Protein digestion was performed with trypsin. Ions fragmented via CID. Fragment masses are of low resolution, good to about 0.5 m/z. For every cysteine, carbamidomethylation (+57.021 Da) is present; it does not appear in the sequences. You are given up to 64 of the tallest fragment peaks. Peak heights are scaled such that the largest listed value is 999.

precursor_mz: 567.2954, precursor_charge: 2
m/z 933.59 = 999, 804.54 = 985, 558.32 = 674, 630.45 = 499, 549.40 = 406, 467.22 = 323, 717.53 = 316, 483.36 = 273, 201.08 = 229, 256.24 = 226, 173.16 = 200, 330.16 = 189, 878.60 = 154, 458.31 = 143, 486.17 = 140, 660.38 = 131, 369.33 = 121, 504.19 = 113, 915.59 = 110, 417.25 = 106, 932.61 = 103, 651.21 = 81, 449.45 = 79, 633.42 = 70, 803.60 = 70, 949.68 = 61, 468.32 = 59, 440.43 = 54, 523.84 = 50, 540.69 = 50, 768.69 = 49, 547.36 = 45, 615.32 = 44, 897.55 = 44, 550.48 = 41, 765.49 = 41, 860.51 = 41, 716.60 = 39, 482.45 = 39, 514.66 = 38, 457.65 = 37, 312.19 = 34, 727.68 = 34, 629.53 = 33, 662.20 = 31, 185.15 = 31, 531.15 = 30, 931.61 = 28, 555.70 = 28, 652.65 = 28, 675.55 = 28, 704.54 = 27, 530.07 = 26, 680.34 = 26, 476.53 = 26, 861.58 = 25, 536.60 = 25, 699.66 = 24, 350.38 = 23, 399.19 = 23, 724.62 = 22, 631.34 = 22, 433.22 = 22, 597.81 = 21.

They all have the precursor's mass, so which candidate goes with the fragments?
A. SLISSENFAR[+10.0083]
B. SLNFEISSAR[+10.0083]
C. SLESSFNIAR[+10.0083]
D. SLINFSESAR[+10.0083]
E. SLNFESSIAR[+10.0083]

Choose C, SLESSFNIAR[+10.0083]. Looking at matched b and y ions, we get 8 for A, 9 for B, 18 for C, 9 for D and 10 for E.

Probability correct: 99%
Peak annotations:
| m/z | ion |
|---|---|
| 173.16 | a(2) |
| 185.15 | y(1) |
| 201.08 | b(2) |
| 256.24 | y(2) |
| 312.19 | b(3)-H2O |
| 330.16 | b(3) |
| 369.33 | y(3) |
| 399.19 | b(4)-H2O |
| 417.25 | b(4) |
| 458.31 | y(8)-H2O^2 |
| 467.22 | y(8)^2 |
| 483.36 | y(4) |
| 486.17 | b(5)-H2O |
| 504.19 | b(5) |
| 558.32 | p-H2O^2 |
| 630.45 | y(5) |
| 631.34 | y(5) iso1 |
| 633.42 | b(6)-H2O |
| 651.21 | b(6) |
| 717.53 | y(6) |
| 765.49 | b(7) |
| 804.54 | y(7) |
| 860.51 | b(8)-H2O |
| 878.60 | b(8) |
| 915.59 | y(8)-H2O |
| 931.61 | b(9)-H2O |
| 932.61 | b(9)-NH3 |
| 933.59 | y(8) |
| 949.68 | b(9) |